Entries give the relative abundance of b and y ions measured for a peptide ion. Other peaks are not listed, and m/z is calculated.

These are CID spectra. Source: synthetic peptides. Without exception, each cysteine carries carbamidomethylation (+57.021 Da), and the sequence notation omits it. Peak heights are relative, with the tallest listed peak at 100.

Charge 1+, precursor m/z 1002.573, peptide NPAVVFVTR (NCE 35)
283.140  15 b3, 375.235  12 y3, 382.208  72 b4, 481.277  82 b5,
522.303  25 y4, 621.372  18 y5, 628.345  100 b6, 720.440  12 y6,
727.414  48 b7, 791.477  79 y7, 828.461  17 b8, 888.530  45 y8

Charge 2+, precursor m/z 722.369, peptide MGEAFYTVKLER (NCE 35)
304.162  5 y2, 318.112  9 b3, 373.232  2 y6²⁺, 389.149  10 b4,
417.246  17 y3, 454.764  6 y7²⁺, 528.298  15 y8²⁺, 536.217  6 b5,
545.341  34 y4, 563.816  44 y9²⁺, 570.792  2 b10²⁺, 628.338  19 y10²⁺,
635.313  1 b11²⁺, 644.409  23 y5, 656.848  33 y11²⁺, 699.281  14 b6,
745.457  56 y6, 800.328  2 b7, 899.397  4 b8, 908.520  100 y7,
1027.492  2 b9, 1055.588  46 y8, 1126.625  17 y9, 1140.576  5 b10,
1255.668  2 y10, 1269.618  9 b11, 1312.690  4 y11

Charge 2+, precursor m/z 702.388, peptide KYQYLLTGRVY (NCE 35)
281.150  1 y2, 292.166  10 b2, 405.231  4 b6²⁺, 420.224  6 b3,
437.251  3 y3, 455.755  1 b7²⁺, 492.779  2 y8²⁺, 494.272  22 y4,
556.809  1 y9²⁺, 562.317  41 b9²⁺, 583.287  8 b4, 595.320  47 y5,
611.851  100 b10²⁺, 638.340  4 y10²⁺, 696.372  3 b5, 708.404  24 y6,
809.456  17 b6, 821.488  38 y7, 910.503  11 b7, 967.525  2 b8,
984.551  45 y8, 1112.610  40 y9, 1123.626  4 b9, 1222.694  1 b10,
1275.673  40 y10

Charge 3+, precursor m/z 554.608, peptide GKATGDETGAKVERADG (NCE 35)
186.124  5 b2, 257.161  2 b3, 358.208  2 b4, 502.262  11 y10²⁺,
530.257  4 b6, 547.247  2 y5, 566.783  4 y11²⁺, 624.297  3 y12²⁺,
646.315  5 y6, 652.807  8 y13²⁺, 659.299  3 b7, 703.331  35 y14²⁺,
738.850  100 y15²⁺, 774.410  2 y7, 888.406  2 b10

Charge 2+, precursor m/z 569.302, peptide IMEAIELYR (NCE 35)
175.119  2 y1, 245.132  24 b2, 338.182  23 y2, 374.174  13 b3,
445.212  23 b4, 447.240  5 y7²⁺, 451.266  14 y3, 512.760  12 y8²⁺,
558.296  30 b5, 580.309  53 y4, 687.338  10 b6, 693.393  32 y5,
764.430  30 y6, 800.422  13 b7, 893.473  100 y7, 963.486  8 b8,
1024.513  6 y8

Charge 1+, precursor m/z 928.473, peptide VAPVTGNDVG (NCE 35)
468.282  1 b5, 525.303  2 b6, 562.247  16 y6, 639.346  5 b7,
754.373  11 b8, 758.368  100 y8, 853.441  59 b9

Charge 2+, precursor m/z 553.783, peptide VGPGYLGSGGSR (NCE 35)
311.171  2 b4, 376.194  3 y4, 463.226  4 y5, 474.235  10 b5,
475.738  100 y10²⁺, 504.249  25 y11²⁺, 520.247  26 y6, 587.319  11 b6,
633.331  17 y7, 644.340  1 b7, 731.372  1 b8, 796.395  4 y8,
853.416  2 y9, 950.469  1 y10

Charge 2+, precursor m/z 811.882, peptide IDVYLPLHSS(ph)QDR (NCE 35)
328.187  8 b3, 405.151  2 y6²⁺, 418.204  6 y3, 491.250  28 b4,
510.219  12 y8²⁺, 519.785  2 b9²⁺, 566.761  16 y9²⁺, 585.203  9 y4,
604.334  23 b5, 648.293  26 y10²⁺, 667.313  3 b11²⁺, 672.235  9 y5,
697.827  58 y11²⁺, 701.387  4 b6, 755.340  17 y12²⁺, 922.378  22 y7,
951.530  14 b8, 1019.431  100 y8, 1038.562  4 b9, 1132.515  15 y9,
1295.578  4 y10, 1448.646  5 b12